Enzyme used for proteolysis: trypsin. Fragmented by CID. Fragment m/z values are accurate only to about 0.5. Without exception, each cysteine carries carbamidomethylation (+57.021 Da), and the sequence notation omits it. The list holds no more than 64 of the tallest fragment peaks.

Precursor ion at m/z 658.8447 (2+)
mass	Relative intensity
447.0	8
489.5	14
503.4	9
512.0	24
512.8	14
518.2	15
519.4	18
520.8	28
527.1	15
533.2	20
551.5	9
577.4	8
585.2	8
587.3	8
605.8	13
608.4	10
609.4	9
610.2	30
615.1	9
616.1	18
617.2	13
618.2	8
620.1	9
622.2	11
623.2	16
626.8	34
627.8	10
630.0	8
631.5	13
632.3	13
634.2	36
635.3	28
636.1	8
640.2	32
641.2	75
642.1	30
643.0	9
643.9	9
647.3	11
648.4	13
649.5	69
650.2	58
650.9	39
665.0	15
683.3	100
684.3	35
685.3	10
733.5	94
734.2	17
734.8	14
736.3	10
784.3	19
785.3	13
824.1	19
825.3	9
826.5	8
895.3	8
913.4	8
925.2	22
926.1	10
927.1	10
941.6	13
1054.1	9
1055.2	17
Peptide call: YLQQTPPLN(+0.98)GGK
Certainty: low
Measured neutral mass: 1315.675 Da
Ions assigned: [(683.3, "y7"), (784.3, "y8"), (520.8, "y10²⁺"), (577.4, "y11²⁺"), (533.2, "b4"), (634.2, "b5"), (941.6, "b8"), (895.3, "y9-NH3"), (616.1, "b5-H2O"), (649.5, "parent-H2O²⁺"), (684.3, "y7 M+1")]